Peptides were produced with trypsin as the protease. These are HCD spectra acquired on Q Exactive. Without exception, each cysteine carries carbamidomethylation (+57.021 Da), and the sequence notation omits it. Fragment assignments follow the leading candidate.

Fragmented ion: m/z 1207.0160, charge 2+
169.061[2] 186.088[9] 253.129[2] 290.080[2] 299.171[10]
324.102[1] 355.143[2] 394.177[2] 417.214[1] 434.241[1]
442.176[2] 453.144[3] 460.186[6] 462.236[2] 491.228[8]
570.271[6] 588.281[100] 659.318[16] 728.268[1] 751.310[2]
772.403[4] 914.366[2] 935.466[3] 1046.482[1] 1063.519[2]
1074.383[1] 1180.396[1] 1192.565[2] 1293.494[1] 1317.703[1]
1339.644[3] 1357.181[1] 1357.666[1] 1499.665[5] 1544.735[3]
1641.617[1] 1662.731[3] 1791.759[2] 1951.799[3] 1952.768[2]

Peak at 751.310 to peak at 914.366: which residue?
The two peaks differ by 163.056; this matches tyrosine (Y), residue mass 163.063.

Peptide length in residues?
19 residues long.

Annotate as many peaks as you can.
394.177 (y3 +CSK), 491.228 (y4 +P), 588.281 (y5 +P), 659.318 (y6 +A), 772.403 (y7 +L), 935.466 (y8 +Y), 1063.519 (y9 +Q), 1192.565 (y10 +E), 1339.644 (y11 +F), 1499.665 (y12 +C), 1662.731 (y13 +Y), 1791.759 (y14 +E), 1951.799 (y15 +C), 186.088 (b2 +GQ), 299.171 (b3 +L), 462.236 (b4 +Y), 751.310 (b6 +CE), 914.366 (b7 +Y), 1641.617 (b12), 570.271 (y5-H2O), 169.061 (b2-NH3), 434.241 (a4), 290.080 (int. CE), 324.102 (int. YC), 355.143 (int. PPC), 442.176 (int. PPCS), 453.144 (int. YCE)

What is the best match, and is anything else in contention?
GQLYCEYCFEQYLAPPCSK (confidence 0.99)

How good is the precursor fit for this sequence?
The deviation from the calculated m/z of 1207.0185 is -2.1 ppm.

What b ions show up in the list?
b2, b3, b4, b6, b7 and b12.